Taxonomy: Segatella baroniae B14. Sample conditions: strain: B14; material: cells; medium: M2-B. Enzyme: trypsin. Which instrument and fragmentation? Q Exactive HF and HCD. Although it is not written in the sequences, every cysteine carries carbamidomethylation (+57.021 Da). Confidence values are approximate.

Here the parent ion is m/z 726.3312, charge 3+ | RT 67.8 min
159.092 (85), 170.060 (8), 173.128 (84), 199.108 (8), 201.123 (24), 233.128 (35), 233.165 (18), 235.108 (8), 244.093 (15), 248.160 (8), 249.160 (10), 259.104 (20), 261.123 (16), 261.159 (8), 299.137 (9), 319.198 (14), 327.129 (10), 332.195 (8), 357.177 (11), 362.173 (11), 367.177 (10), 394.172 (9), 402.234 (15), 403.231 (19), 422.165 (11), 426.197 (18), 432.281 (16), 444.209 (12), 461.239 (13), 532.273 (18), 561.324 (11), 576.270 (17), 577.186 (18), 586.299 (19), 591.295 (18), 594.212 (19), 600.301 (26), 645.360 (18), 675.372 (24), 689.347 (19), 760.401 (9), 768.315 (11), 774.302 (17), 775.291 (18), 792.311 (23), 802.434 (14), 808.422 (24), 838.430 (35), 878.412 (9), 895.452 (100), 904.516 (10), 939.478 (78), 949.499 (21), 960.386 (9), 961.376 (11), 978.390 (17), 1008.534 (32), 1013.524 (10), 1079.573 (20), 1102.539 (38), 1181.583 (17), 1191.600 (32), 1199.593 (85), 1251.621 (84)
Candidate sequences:
1. SGNYGDPTWPYTYNELATK, 0.99
Modifications: none | Calculated monoisotopic mass: 2175.9749 Da | Cleavages seen: 13 of 18 | Source protein: Outer membrane protein (PBR_0332, D8DXY3) | Protein positions: 423-441 | Species: Segatella baroniae
Ion assignments: 248.16 -> y2, 319.20 -> y3, 432.28 -> y4, 561.32 -> y5, 675.37 -> y6, 838.43 -> y7, 939.48 -> y8, 1102.54 -> y9, 1199.59 -> y10, 600.30 -> y10++, 878.41 -> y15++, 259.10 -> b3, 422.17 -> b4, 594.21 -> b6, 792.31 -> b8, 978.39 -> b9, 461.24 -> y8-H2O++, 1181.58 -> y10-H2O, 591.30 -> y10-H2O++, 577.19 -> b6-NH3, 774.30 -> b8-H2O, 775.29 -> b8-NH3, 960.39 -> b9-H2O, 961.38 -> b9-NH3, 394.17 -> a4, 199.11 -> internal PT, 233.13 -> internal PY-CO, 244.09 -> internal NE, 261.12 -> internal PY, 357.18 -> internal NEL, 362.17 -> internal PYT, 768.32 -> internal PYTYNE, 159.09 -> immonium W